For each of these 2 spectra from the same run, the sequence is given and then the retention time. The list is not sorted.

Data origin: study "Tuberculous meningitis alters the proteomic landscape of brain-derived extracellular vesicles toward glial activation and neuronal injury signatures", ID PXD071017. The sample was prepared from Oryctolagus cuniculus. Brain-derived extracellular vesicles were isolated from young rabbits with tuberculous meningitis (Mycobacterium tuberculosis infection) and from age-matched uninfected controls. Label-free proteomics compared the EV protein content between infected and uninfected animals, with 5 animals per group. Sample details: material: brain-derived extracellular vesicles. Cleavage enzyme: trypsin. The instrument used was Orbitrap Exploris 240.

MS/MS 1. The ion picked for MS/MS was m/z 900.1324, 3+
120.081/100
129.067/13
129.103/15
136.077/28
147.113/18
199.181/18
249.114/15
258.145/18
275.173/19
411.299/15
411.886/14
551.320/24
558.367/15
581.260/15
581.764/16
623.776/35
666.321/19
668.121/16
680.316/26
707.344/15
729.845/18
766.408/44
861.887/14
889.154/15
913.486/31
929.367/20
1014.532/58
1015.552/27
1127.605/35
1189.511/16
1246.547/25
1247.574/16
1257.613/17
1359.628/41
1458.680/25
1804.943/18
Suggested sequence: FN(+0.98)DVGEEHFIGLVLITFSQYLQK
How sure: probable, 90%
Peak identities:
120.081 imm(F)
129.103 y1-18
136.077 imm(Y)
147.113 y1
258.145 y2-17
275.173 y2
551.320 y4
623.776 b11(2+)
680.316 b12(2+)
729.845 b13(2+)
766.408 y6
913.486 y7
929.367 b8
1014.532 y8
1127.605 y9
1189.511 b10
1246.547 b11
1359.628 b12
1458.680 b13
RT: 80.3 min

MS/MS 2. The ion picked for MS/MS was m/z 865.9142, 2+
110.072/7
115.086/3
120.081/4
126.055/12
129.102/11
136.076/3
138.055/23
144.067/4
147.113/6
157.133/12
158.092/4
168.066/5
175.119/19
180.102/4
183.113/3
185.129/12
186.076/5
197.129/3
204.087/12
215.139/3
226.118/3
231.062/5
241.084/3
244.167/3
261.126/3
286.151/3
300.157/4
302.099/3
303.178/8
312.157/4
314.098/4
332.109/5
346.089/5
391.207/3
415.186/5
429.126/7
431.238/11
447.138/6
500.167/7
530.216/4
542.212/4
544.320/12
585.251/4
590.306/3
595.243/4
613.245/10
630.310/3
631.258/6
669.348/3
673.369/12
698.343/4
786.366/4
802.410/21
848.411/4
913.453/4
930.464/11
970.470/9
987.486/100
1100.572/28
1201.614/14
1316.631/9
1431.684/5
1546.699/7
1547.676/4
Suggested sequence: LADDN(+0.98)TIGQEEIQQR
How sure: secure, 99%
Peak identities:
157.133 a2
158.092 y1-17
175.119 y1
185.129 b2
197.129 int TI-18
215.139 int TI
231.062 int DD
286.151 y2-17
300.157 b3
302.099 int ADD
303.178 y2
314.098 int DN(+0.98)T-18
332.109 int DN(+0.98)T
346.089 int DDN(+0.98)
415.186 b4
431.238 y3
447.138 int DDN(+0.98)T
530.216 b5
544.320 y4
613.245 b6-18
631.258 b6
673.369 y5
802.410 y6
913.453 y7-17
930.464 y7
970.470 y8-17
987.486 y8
1100.572 y9
1201.614 y10
1316.631 y11
1431.684 y12
1546.699 y13
RT: 39.0 min